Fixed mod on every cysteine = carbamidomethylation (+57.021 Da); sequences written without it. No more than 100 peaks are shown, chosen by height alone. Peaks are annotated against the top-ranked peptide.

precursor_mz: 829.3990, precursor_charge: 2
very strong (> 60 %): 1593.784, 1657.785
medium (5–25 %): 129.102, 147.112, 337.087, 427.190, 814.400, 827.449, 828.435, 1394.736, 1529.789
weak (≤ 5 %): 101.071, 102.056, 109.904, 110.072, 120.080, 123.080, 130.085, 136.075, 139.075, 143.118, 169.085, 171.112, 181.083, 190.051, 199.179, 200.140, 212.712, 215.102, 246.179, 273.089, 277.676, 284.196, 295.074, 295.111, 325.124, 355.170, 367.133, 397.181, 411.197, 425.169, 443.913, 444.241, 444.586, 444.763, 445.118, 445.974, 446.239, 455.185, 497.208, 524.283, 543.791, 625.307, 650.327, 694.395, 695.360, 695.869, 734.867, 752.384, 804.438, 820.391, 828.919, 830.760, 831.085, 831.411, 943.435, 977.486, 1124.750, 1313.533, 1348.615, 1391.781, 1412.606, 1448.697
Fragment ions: 120.080 imm(F); 129.102 y1-18; 130.085 y1-17; 147.112 y1; 190.051 b1; 246.179 y2; 273.089 b2-64; 337.087 b2; 734.867 y13(2+); 820.391 parent-18(2+); 1313.533 b11; 1348.615 b12-64; 1412.606 b12; 1657.785 parent
ID: (+42.01)-M(+15.99)M(+15.99)LSTEGREGFVVK
Confidence: good
Modifications: acetylation on the N-terminus, oxidation on M1 and oxidation on M2; Elemental formula: C70H116N18O24S2; Error: -1.0 ppm; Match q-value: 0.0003; Precursor neutral mass: 1656.783 Da; Order not fixed by the main ion series: L3-F11

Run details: The study's record names Homo sapiens and Mus musculus. The sample: method: HCD, Orbitrap MS/MS peak list (MaxQuant). Proteolytic enzyme: trypsin. Fragment peaks have been charge-reduced to 1+ wherever their charge could be determined.